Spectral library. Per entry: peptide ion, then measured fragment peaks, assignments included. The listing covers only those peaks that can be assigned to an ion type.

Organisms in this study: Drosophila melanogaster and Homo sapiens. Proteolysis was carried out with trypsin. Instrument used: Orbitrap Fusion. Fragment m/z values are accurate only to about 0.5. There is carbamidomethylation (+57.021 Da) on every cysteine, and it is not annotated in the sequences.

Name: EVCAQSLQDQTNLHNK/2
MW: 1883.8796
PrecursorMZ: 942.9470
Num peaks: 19
201.1 759 a2
261.2 617 y2
371.0 999 b3-H2O
372.0 237 b3-H2O+i
389.1 582 b3
398.2 625 y3
511.3 285 y4
625.2 332 y5
657.1 292 b6-H2O
709.3 242 y6-NH3
726.4 528 y6
829.4 425 y14²⁺
854.4 422 y7
855.5 269 y7+i
934.1 732 precursor-H2O²⁺
934.9 403 precursor-NH3²⁺
969.4 479 y8
970.3 244 y8+i
1097.3 483 y9
Match probability: 0.99